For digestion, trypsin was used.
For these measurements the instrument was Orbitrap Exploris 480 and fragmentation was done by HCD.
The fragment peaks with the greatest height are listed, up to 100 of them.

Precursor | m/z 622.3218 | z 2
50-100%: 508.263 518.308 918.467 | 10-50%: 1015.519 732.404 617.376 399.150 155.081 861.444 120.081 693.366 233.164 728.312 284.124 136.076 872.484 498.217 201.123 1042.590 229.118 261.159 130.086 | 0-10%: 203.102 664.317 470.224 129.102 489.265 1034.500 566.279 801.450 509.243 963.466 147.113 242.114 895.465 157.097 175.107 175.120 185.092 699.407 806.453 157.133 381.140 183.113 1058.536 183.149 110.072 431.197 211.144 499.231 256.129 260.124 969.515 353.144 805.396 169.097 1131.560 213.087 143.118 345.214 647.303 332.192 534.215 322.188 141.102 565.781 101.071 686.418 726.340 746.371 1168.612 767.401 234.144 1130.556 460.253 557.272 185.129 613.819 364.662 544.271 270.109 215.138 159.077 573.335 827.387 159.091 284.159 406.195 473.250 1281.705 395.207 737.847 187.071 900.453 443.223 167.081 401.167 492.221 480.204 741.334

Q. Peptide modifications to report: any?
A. No modifications to list.

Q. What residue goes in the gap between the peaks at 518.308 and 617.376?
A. Gap of 99.068 observed, consistent with residue mass 99.068 for valine (V).

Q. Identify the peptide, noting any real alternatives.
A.
* LDPGEDVPVFR, probability 99%

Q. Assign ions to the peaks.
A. 120.081: imm(F), 155.081: int(PG), 159.077: int(GE-CO), 175.120: y1, 185.092: int(DP-CO), 187.071: int(GE), 201.123: a2, 213.087: int(DP), 229.118: b2, 270.109: int(DPG), 284.124: int(PGE), 322.188: y2, 399.150: int(DPGE), 401.167: int(GEDV), 498.217: int(PGEDV), 508.263: y9²⁺, 518.308: y4, 565.781: y10²⁺, 617.376: y5, 732.404: y6, 861.444: y7, 900.453: y8-H2O, 918.467: y8, 1015.519: y9, 1130.556: y10, 1131.560: y10 M+1

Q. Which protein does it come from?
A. Signal peptidase I (sipS, Q1MJ55, Rhizobium johnstonii), residues 142 to 152 (other genes whose proteins hold it: 3).

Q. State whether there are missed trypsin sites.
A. There are none.

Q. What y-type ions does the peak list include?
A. y1, y2, y4, y5, y6, y7, y8, y9 and y10.